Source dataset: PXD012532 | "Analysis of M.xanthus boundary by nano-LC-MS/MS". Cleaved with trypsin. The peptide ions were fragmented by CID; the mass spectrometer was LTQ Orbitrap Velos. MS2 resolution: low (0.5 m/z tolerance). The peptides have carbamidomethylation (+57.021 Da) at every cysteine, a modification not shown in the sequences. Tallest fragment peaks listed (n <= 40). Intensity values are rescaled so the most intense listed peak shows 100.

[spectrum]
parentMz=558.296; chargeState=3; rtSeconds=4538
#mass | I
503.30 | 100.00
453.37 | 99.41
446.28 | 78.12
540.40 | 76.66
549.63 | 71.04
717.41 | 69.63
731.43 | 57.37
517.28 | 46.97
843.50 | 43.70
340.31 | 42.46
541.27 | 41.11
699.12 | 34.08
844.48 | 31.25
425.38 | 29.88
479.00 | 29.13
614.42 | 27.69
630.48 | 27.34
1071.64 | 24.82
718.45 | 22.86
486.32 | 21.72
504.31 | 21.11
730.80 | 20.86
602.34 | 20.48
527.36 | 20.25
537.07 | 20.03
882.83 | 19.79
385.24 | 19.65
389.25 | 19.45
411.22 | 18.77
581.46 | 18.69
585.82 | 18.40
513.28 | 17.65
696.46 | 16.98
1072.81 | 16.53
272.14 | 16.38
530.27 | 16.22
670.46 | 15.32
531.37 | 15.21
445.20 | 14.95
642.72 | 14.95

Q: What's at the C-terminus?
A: That is lysine (K).

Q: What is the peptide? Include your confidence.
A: LVGGSPANFLDVGGGANK
Match probability: 0.99

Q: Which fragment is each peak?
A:
389.25 → y4
446.28 → y5
479.00 → b10++
486.32 → y6-NH3
503.30 → y6
504.31 → y6 isotope
527.36 → b11-H2O++
585.82 → b12++
602.34 → y7
614.42 → b13++
630.48 → y13++
696.46 → b8
717.41 → y8
718.45 → y8 isotope
730.80 → y16++
843.50 → b9
1071.64 → b11
1072.81 → b11 isotope

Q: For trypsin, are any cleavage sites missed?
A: Missed sites: 0.